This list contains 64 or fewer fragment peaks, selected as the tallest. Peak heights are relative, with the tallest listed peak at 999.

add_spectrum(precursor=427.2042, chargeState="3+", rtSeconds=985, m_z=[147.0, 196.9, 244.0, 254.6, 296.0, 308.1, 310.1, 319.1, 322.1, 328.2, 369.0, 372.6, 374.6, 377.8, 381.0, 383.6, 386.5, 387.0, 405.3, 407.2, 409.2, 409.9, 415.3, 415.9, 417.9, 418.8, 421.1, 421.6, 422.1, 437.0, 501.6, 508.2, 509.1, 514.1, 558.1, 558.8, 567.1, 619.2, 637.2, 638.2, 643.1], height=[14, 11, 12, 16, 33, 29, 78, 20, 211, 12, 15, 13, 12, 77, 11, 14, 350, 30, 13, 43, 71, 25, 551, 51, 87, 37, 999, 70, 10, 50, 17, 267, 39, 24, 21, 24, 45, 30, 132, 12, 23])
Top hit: FFNHPESM(+15.99)VR
Probability: 75%
Peak assignments: 322.1 = b5^2, 386.5 = b6^2, 409.2 = b3, 421.1 = y3, 508.2 = y4, 509.1 = y4 isotope, 637.2 = y5, 638.2 = y5 isotope, 643.1 = b5

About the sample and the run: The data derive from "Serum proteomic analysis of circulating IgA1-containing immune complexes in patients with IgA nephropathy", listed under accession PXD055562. organism=Homo sapiens. Proteins were proteolysed with trypsin. Run on LTQ Orbitrap Velos. Fragment m/z values are accurate only to about 0.5.